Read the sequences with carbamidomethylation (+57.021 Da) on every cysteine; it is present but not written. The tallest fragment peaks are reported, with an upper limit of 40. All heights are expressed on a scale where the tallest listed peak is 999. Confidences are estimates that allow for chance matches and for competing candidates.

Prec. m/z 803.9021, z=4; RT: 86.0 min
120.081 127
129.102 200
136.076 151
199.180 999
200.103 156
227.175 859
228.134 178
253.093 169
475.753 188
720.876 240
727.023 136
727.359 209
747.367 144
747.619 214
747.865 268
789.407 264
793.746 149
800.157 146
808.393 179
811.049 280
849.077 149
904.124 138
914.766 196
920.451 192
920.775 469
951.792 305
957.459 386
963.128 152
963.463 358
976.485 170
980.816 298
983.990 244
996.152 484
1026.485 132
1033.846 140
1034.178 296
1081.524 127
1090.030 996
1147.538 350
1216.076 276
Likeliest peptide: ILVQNTLHDPDQNFHYVIDCTRRVMK
Conf.: 0.90
Modifications: only the fixed ones
Monoisotopic mass: 3211.6019 Da
Mass error: -7.0 ppm
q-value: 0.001
Stretches of unproven order: N5-L7, P10-D11, Q12-F14, Y16-D19, T21-K26
What each peak is:
120.081 127 F immonium
129.102 200 y1-H2O
136.076 151 Y immonium
199.180 999 a2
200.103 156 none
227.175 859 b2
228.134 178 internal VQ
253.093 169 internal HD
475.753 188 y7^2
720.876 240 y11^2
727.023 136 y17^3
727.359 209 y17^3 isotope
747.367 144 y24^4
747.619 214 y24^4 isotope
747.865 268 y24^4 2nd isotope
789.407 264 y12^2
793.746 149 none
800.157 146 none
808.393 179 b20^3
811.049 280 y19^3
849.077 149 none
904.124 138 none
914.766 196 none
920.451 192 y22^3
920.775 469 none
951.792 305 none
957.459 386 none
963.128 152 y23^3
963.463 358 y23^3 isotope
976.485 170 none
980.816 298 none
983.990 244 y15^2
996.152 484 y24^3
1026.485 132 none
1033.846 140 y25^3
1034.178 296 y25^3 isotope
1081.524 127 y17-NH3^2
1090.030 996 y17^2
1147.538 350 y18^2
1216.076 276 y19^2

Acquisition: organism=Trichoplusia ni. Experimental condition: strain: High Five cells; material: purified recombinant human UBR4/KCMF1/CALM1 complex with copurified insect proteins; extract: HisTrap affinity and size-exclusion purification. Proteins were proteolysed with trypsin. Note that the data were acquired on Orbitrap Exploris 480 with HCD fragmentation.